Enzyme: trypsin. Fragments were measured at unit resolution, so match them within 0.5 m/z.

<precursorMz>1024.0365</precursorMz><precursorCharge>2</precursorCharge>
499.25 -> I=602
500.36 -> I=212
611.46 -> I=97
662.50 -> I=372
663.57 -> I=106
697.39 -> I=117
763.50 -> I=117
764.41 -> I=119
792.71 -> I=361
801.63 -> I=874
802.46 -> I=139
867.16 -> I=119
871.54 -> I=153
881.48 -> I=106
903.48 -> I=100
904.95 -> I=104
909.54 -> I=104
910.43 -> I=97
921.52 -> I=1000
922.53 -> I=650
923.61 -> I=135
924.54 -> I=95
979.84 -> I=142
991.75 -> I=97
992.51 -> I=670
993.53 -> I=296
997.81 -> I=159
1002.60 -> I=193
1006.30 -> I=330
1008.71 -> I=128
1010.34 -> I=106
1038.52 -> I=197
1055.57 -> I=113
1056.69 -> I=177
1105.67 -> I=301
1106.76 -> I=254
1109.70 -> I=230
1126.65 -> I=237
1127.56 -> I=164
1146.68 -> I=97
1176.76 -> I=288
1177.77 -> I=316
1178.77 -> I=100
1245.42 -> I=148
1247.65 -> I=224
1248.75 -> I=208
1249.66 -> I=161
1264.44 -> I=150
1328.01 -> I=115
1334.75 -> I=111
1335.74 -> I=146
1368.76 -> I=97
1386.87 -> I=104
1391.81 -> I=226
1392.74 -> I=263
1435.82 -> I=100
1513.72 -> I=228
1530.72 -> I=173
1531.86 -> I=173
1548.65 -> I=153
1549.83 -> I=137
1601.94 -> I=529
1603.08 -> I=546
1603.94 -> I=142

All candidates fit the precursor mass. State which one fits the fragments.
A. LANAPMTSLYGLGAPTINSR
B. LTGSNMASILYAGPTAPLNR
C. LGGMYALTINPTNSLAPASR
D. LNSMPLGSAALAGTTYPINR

Option D.

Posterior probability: 99%
Ion assignments: 921.52 y8; 801.63 y16^2+; 992.51 y9; 922.53 y8 isotope; 499.25 y4; 1603.08 y16 isotope; 1601.94 y16; 662.50 y5; 1105.67 y10; 993.53 y9 isotope; 1176.76 y11; 1106.76 y10 isotope; 1126.65 b12; 1109.70 b12-NH3; 1391.81 y14; 1247.65 y12; 500.36 y4 isotope; 1248.75 y12 isotope; 1038.52 b11-NH3; 1530.72 b16-H2O; 1531.86 b16-H2O isotope; 1127.56 b12 isotope; 871.54 b9; 867.16 y17^2+; 763.50 y6; 1055.57 b11; 1334.75 y13; 663.57 y5 isotope; 903.48 y8-H2O; 1368.76 b15-NH3